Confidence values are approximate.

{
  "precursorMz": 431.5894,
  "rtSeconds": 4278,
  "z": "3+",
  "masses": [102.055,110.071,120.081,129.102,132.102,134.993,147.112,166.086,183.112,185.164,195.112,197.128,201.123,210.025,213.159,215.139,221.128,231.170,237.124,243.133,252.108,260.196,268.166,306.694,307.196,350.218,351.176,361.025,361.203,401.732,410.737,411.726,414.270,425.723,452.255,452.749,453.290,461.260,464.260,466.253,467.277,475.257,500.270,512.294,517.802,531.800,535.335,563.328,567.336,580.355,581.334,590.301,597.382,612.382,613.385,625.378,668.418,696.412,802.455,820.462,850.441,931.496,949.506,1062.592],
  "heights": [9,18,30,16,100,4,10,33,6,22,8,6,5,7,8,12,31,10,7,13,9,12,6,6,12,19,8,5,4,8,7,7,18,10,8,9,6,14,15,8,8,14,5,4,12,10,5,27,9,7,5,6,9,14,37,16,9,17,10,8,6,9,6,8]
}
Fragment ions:
132.10	y1 +L
231.17	y2 +V
213.16	b2 +LV
350.22	b3 +H
464.26	b4 +N
563.33	b5 +V
820.46	b7 +KE
410.74	b7(2+)
467.28	b8(2+) +L
1062.59	b9 +E
531.80	b9(2+)
581.33	b10(2+) +V
802.46	b7-H2O
401.73	b7-H2O(2+)
185.16	a2
535.34	a5
351.18	int(VHN)
500.27	int(KELE)
102.06	immonium E
110.07	immonium H
Proposed sequence: LVHNVKELEVL (99%)
PTMs: none; Molecular formula: C59H101N15O17; Monoisotopic mass: 1291.7500 Da; Mass error: -2.8 ppm; Matched intensity: 39%; Cleavages seen: 8 of 10; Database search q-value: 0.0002; Protein: Large ribosomal subunit protein eL32 (RPL32, P62910); Protein positions: 78-88; Protein's organism: Homo sapiens; Precursor neutral mass: 1291.746 Da; Order not fixed by the main ion series: L1-V2, K6-E7

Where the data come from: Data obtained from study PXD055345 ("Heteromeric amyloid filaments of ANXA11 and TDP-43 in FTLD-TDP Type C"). Taxon: Homo sapiens. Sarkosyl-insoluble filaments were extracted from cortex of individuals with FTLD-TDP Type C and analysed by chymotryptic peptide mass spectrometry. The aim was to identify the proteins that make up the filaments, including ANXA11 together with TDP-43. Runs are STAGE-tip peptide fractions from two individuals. Recorded for this sample: material: prefrontal cortex, sarkosyl-insoluble filament extract; clinical group: FTLD-TDP type C; extract: sarkosyl-insoluble, chymotrypsin digest; fraction: 4. Protein cleavage by chymotrypsin. For these measurements the instrument was Q Exactive Plus and fragmentation was done by HCD.